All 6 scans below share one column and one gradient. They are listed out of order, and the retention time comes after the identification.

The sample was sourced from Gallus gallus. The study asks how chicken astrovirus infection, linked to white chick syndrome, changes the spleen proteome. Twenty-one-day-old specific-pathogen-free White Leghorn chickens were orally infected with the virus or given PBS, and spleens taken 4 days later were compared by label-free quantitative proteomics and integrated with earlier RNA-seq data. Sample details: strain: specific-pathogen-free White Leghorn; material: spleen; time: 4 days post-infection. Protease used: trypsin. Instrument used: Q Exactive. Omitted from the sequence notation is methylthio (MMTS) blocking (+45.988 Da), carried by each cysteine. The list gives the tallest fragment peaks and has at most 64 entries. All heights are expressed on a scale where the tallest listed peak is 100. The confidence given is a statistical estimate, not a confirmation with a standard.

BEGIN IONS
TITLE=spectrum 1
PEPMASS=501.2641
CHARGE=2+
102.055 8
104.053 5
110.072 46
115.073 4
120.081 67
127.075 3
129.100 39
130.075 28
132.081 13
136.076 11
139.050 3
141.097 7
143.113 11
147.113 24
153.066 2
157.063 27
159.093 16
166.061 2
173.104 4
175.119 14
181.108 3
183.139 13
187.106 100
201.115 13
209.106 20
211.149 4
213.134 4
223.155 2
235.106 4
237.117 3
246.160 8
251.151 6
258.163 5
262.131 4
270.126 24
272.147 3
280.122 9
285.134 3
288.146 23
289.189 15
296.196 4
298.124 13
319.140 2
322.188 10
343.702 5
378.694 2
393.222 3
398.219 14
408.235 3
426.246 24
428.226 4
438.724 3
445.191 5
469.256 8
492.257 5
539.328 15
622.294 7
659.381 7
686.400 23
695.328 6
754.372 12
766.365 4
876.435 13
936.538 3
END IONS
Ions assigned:
mz,ion
147.113,y1 +K
289.189,y3 +AA
426.246,y4 +H
539.328,y5 +L
686.400,y6 +F
343.702,y6²⁺
408.235,y4-H2O
428.226,y7-NH3²⁺
445.191,b3-H2O
695.328,b5-H2O
766.365,b6-H2O
102.055,a1
492.257,p-H2O²⁺
322.188,internal LHA
393.222,internal LHAA
398.219,internal FLH
469.256,internal FLHA
110.072,immonium H
120.081,immonium F
159.093,immonium W
Best candidate: EWFLHAAK, firm
RT: 67.5 min

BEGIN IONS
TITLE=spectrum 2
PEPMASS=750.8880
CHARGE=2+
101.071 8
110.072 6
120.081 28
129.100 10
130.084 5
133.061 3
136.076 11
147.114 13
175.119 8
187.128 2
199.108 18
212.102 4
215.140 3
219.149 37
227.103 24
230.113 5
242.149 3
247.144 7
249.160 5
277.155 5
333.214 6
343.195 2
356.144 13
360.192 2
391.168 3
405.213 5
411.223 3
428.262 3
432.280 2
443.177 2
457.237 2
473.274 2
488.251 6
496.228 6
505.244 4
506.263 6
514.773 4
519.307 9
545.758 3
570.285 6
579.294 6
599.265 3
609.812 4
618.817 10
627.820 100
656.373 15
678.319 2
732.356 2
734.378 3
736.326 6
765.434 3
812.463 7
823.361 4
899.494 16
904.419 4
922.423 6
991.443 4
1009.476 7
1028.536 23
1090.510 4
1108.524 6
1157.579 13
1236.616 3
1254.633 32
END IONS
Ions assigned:
mz,ion
147.114,y1 +K
333.214,y3 +SV
432.280,y4 +V
656.373,y6 +HS
812.463,y8 +GV
899.494,y9 +S
1028.536,y10 +E
514.773,y10²⁺
1157.579,y11 +E
579.294,y11²⁺
1254.633,y12 +P
627.820,y12²⁺
247.144,b2 +FV
130.084,y1-NH3
506.263,y10-NH3²⁺
570.285,y11-H2O²⁺
1236.616,y12-H2O
618.817,y12-H2O²⁺
219.149,a2
199.108,internal PE-CO
227.103,internal PE
356.144,internal PEE
443.177,internal PEES
599.265,internal PEESGV
110.072,immonium H
120.081,immonium F
Best candidate: FVPEESGVHSVSVK, firm
RT: 51.6 min

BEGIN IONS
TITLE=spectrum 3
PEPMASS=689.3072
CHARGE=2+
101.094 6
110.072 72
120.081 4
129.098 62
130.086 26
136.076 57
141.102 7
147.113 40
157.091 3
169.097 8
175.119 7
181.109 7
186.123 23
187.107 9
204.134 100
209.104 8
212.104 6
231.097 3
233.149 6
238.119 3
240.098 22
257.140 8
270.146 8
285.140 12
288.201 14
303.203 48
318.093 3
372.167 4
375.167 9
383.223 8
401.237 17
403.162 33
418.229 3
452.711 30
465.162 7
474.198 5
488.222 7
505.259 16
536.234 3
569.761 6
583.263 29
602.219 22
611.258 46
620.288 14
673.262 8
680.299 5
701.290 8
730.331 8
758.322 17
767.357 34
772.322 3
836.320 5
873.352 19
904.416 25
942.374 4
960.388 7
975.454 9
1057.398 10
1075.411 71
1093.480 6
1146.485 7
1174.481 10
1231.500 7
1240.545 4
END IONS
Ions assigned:
mz,ion
147.113,y1 +K
204.134,y2 +G
303.203,y3 +V
418.229,y4 +D
505.259,y5 +S
620.288,y6 +D
767.357,y7 +F
904.416,y8 +H
452.711,y8²⁺
975.454,y9 +A
569.761,y10²⁺ +Y
240.098,b2 +[Gln->pyro-Glu]-QQ
403.162,b3 +Y
474.198,b4 +A
611.258,b5 +H
758.322,b6 +F
873.352,b7 +D
960.388,b8 +S
1075.411,b9 +D
1174.481,b10 +V
1231.500,b11 +G
130.086,y1-NH3
186.123,y2-H2O
187.107,y2-NH3
942.374,b8-H2O
1057.398,b9-H2O
212.104,a2
375.167,a3
583.263,a5
730.331,a6
1146.485,a10
680.299,p-H2O²⁺
181.109,internal AH-CO
209.104,internal AH
318.093,internal DSD
372.167,internal YAH
465.162,internal FDSD
110.072,immonium H
120.081,immonium F
136.076,immonium Y
Best candidate: [Gln->pyro-Glu]-QQYAHFDSDVGK, firm
RT: 62.0 min

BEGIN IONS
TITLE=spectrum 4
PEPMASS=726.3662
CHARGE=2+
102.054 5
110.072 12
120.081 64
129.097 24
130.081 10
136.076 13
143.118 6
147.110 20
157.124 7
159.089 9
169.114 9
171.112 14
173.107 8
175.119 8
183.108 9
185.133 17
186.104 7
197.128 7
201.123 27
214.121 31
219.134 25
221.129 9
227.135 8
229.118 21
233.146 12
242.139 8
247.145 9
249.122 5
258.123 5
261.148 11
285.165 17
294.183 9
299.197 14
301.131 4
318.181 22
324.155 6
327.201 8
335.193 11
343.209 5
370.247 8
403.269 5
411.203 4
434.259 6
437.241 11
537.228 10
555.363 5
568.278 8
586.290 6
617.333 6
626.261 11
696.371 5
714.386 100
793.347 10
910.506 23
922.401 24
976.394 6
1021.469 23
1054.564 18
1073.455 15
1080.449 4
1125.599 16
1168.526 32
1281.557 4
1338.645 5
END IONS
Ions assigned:
mz,ion
147.110,y1 +K
335.193,y3 +ST
434.259,y4 +V
793.347,y7 +DED
922.401,y8 +E
1021.469,y9 +V
1168.526,y10 +F
1338.645,y12 +GI
171.112,b2 +IG
143.118,a2
318.181,internal GIF
102.054,immonium E
120.081,immonium F
Best candidate: IGIFVEDEDVSTK, firm
Probably mixed in: GGVIAGSPVPPEIMK, 2+, precursor 726.40. Ions: b4 327.201, y5 617.333, y6 714.386, y8 910.506, y10 1054.564, y11 1125.599
RT: 92.6 min

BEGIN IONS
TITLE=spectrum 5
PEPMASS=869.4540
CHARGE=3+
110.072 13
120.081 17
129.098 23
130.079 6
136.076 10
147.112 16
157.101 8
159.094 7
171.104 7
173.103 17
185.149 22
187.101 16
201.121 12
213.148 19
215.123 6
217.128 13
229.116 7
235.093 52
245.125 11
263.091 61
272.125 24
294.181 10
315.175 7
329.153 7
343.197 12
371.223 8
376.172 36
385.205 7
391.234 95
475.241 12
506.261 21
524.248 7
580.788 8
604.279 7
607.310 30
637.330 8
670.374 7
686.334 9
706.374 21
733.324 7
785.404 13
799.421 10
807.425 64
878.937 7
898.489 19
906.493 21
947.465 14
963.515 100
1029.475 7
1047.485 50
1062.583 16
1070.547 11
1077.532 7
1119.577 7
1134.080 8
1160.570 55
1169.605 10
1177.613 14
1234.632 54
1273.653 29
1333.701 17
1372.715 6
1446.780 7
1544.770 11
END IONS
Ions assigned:
mz,ion
147.112,y1 +K
294.181,y2 +F
391.234,y3 +P
506.261,y4 +D
607.310,y5 +T
706.374,y6 +V
807.425,y7 +T
906.493,y8 +V
963.515,y9 +G
1062.583,y10 +V
1177.613,y11 +D
1234.632,y12 +G
1333.701,y13 +V
1446.780,y14 +L
263.091,b2 +CI
376.172,b3 +I
475.241,b4 +V
604.279,b5 +E
733.324,b6 +E
1047.485,b9 +GKE
524.248,b9²⁺
1160.570,b10 +I
580.788,b10²⁺
1273.653,b11 +L
637.330,b11²⁺
1372.715,b12 +V
1544.770,b14 +GD
1029.475,b9-H2O
235.093,a2
229.116,internal VE
272.125,internal VGD
385.205,internal LVGD
120.081,immonium F
Best candidate: CIIVEEGKEILVGDVGVTVTDPFK, firm
RT: 171.7 min

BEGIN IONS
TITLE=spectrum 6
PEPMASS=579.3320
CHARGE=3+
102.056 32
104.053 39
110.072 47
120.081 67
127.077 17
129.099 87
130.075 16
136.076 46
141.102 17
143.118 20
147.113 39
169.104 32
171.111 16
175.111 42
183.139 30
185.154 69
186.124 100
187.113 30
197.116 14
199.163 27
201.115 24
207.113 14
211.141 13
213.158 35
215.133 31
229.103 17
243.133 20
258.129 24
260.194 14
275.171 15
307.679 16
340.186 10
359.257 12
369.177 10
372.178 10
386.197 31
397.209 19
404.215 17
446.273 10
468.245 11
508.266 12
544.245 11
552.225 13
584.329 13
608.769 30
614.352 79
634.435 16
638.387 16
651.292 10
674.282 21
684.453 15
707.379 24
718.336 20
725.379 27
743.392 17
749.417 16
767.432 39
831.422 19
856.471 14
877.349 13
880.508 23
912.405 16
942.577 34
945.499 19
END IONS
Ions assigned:
mz,ion
147.113,y1 +K
275.171,y2 +Q
404.215,y3 +E
614.352,y5 +PI
307.679,y5²⁺
743.392,y6 +E
856.471,y7 +L
243.133,b2 +EI
767.432,b7
880.508,b8 +L
386.197,y3-H2O
725.379,y6-H2O
749.417,b7-H2O
102.056,a1
340.186,internal LEP
397.209,internal PALD
468.245,internal PIEQ
Best candidate: EIKPALDLLEPIEQK, firm
RT: 118.5 min